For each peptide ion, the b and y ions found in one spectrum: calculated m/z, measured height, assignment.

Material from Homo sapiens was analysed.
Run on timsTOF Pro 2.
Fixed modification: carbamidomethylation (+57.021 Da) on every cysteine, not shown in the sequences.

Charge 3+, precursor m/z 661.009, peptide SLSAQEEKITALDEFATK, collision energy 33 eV
248.160	5	y2
288.155	7	b3
319.198	6	y3
359.193	9	b4
412.213	9	y7 2+
447.732	7	y8 2+
466.266	5	y4
487.251	5	b5
493.761	5	b9 2+
498.256	2	y9 2+
544.285	8	b10 2+
554.798	9	y10 2+
579.804	5	b11 2+
595.309	8	y5
616.294	6	b6
618.845	8	y11 2+
683.367	7	y12 2+
693.859	5	b13 2+
710.336	19	y6
745.336	5	b7
747.888	8	y13 2+
811.917	18	y14 2+
823.420	10	y7
847.436	17	y15 2+
873.431	5	b8
890.952	100	y16 2+
894.457	18	y8
947.494	9	y17 2+
986.515	4	b9
995.504	14	y9
1087.563	5	b10
1108.589	8	y10
1158.600	3	b11
1236.683	4	y11
1365.726	1	y12
1494.769	3	y13

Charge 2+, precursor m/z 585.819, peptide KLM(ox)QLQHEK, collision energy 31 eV
276.155	96	y2
541.273	100	y4
630.364	93	b5
654.357	85	y5
758.423	35	b6
782.416	96	y6
895.482	42	b7
929.451	68	y7
1042.535	64	y8

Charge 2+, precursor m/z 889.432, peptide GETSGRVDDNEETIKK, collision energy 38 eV
275.208	93	y2
687.342	79	b7
802.369	15	b8
861.468	61	y7
917.396	100	b9
1160.481	33	b11
1289.524	93	b12

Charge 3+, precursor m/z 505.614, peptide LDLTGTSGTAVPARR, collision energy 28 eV
229.118	21	b2
250.159	15	y4 2+
342.202	14	b3
385.735	14	y7 2+
414.246	18	y8 2+
443.250	12	b4
457.762	11	y9 2+
499.310	17	y4
508.286	36	y10 2+
536.797	100	y11 2+
587.320	83	y12 2+
598.378	9	y5
601.319	10	b6
643.862	90	y13 2+
669.415	8	y6
670.862	13	b14 2+
701.376	84	y14 2+
770.463	4	y7
827.485	7	y8
846.420	4	b9
914.517	18	y9
917.457	8	b10
1072.586	2	y11
1113.579	18	b12

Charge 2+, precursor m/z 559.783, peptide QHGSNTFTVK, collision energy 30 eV
266.125	19	b2
323.146	22	b3
347.229	22	y3
410.178	18	b4
494.297	9	y4
524.221	4	b5
595.345	25	y5
625.269	4	b6
709.388	27	y6
772.337	20	b7
796.420	23	y7
853.441	100	y8
873.385	19	b8
972.453	36	b9
990.500	20	y9

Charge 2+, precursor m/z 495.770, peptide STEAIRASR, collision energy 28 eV
333.188	69	y3
389.167	58	b4
489.289	55	y4
602.373	100	y5
658.352	75	b6
673.410	19	y6
729.389	16	b7
802.453	33	y7
816.421	18	b8

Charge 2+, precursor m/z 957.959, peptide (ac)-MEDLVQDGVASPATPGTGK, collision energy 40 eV
418.128	46	b3
459.256	100	y5
531.212	30	b4
560.304	52	y6
630.280	40	b5
728.394	70	y8
758.339	28	b6
815.426	59	y9
873.366	41	b7
886.463	30	y10
985.531	65	y11
1042.553	53	y12
1100.493	45	b10
1157.580	80	y13
1187.525	42	b11

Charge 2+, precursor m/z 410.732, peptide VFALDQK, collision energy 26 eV
247.144	24	b2
275.171	22	y2
318.181	5	b3
390.198	26	y3
503.282	32	y4
574.320	63	y5
721.388	100	y6

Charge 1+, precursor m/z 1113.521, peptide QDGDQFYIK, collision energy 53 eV
416.141	89	b4
423.260	38	y3
544.200	96	b5
570.329	57	y4
691.268	100	b6
698.387	71	y5
854.332	62	b7
870.436	75	y7
967.416	36	b8
985.463	14	y8

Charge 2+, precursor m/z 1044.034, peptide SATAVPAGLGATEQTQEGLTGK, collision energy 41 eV
305.182	36	y3
331.161	85	b4
430.230	94	b5
475.287	94	y5
598.320	49	b7
604.330	92	y6
655.341	14	b8
768.425	35	b9
825.446	100	b10
896.484	29	b11
961.495	79	y9
997.531	14	b12
1090.537	76	y10
1191.585	32	y11
1319.644	51	y13
1489.749	14	y15
1657.839	61	y17

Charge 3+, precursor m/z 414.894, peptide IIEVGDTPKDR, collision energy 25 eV
258.150	14	y4 2+
290.146	4	y2
308.674	15	y5 2+
356.218	7	b3
366.188	18	y6 2+
394.698	39	y7 2+
418.241	10	y3
444.233	42	y8 2+
455.286	7	b4
508.754	80	y9 2+
515.294	74	y4
565.296	25	y10 2+
616.341	41	y5
731.368	16	y6
788.390	100	y7
887.458	22	y8
1016.501	3	y9

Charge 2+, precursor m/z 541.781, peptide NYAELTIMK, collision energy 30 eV
278.114	36	b2
278.153	23	y2
349.151	19	b3
391.237	17	y3
478.193	20	b4
492.285	8	y4
605.369	21	y5
734.412	24	y6
805.449	100	y7
968.512	17	y8